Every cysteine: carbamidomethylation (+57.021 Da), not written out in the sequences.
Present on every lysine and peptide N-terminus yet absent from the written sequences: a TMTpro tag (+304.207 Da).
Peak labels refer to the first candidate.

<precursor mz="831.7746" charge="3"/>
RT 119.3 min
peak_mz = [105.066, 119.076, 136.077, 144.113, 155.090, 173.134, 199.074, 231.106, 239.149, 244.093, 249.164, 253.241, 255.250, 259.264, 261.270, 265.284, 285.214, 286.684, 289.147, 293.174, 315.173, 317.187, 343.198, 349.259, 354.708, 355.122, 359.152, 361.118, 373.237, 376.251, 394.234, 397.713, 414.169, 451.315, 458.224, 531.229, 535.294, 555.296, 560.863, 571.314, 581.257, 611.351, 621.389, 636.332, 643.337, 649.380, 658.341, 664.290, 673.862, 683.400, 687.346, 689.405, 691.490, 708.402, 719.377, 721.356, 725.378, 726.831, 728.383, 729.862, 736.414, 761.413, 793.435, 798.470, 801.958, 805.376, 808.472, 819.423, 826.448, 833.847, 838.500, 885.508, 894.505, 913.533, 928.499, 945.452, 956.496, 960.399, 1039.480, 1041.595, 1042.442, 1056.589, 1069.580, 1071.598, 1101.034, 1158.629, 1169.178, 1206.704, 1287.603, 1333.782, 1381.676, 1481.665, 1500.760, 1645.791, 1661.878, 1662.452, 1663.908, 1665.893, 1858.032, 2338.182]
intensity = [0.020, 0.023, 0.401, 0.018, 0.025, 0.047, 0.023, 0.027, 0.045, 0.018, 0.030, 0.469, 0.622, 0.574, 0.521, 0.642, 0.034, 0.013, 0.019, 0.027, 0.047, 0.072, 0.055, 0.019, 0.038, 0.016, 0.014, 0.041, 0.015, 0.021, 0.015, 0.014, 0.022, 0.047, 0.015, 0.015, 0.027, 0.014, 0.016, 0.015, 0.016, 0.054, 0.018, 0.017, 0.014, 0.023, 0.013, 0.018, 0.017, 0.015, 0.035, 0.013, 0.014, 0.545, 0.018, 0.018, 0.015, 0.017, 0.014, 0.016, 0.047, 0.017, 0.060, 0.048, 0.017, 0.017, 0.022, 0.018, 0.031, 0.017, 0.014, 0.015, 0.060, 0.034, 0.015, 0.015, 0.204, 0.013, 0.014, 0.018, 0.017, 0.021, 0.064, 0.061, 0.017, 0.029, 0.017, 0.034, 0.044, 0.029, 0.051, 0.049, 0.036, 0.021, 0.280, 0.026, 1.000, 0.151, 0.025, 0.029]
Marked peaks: y1 at 451.32; y2 at 611.35; y3 at 708.40; y3^2 at 354.71; y5 at 894.51; b4 at 649.38; b5 at 736.41; b6 at 793.44; b7 at 956.50; b8 at 1069.58; b12 at 1500.76; b11-H2O at 1381.68; a4 at 621.39; a7 at 928.50; imm. Y at 136.08
Peptide call: SGSLSGYLSQDTVSVPCK, probability 99%
Modifications: only the fixed ones; Elemental formula: C95[13C]14H179N23[15N]4O36S; Calculated monoisotopic mass: 2492.3078 Da; Explained intensity: 21%; Bonds covered: 10 of 17; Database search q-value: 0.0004; Protein: Cathepsin D (Ctsd, G3I4W7); Residues: 144-161; Observed mass: 2492.302 Da; Cleavage: one end was not made by the enzyme

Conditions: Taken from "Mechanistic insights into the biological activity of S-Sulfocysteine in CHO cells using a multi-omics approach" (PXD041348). Sample species: Cricetulus griseus. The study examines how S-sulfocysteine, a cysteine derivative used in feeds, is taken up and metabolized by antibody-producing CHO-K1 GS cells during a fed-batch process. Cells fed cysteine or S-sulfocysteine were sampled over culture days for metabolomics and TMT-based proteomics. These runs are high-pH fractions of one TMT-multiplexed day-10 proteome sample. The sample: run type: fraction series; strain: CHO-K1 GS; material: cells; extract: tryptic peptides, high pH reversed-phase fraction; fraction: fraction 3. The protease used was trypsin. Note that the instrument was timsTOF Pro.